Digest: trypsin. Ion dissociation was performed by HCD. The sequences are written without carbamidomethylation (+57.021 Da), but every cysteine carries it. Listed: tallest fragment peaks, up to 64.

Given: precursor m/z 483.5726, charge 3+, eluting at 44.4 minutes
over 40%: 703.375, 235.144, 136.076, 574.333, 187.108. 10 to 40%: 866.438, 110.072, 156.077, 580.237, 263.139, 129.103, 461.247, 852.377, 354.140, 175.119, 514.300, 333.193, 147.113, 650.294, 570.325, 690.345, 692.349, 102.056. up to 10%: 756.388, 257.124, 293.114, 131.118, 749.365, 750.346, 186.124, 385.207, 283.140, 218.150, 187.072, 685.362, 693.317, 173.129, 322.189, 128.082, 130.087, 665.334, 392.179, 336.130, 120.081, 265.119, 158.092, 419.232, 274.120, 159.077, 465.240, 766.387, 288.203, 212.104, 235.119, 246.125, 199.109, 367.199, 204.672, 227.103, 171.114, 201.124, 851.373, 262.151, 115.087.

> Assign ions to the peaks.
102.056 Imm-E
110.072 Imm-H
187.108 y2
336.130 b3-H2O
354.140 b3
367.199 y4-H2O
385.207 y4
570.325 y6
580.237 b5
665.334 y13-H2O^2
693.317 b6
750.346 b7
756.388 y8

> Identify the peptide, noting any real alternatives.
TDHPEIGEGKPTPA
Confidence in the match: near certain
Runners-up: none

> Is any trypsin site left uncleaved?
No, none.

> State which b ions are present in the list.
b3, b5, b6 and b7.

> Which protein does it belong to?
MICOS complex subunit MIC60 (IMMT, Q16891), residues 171 to 184.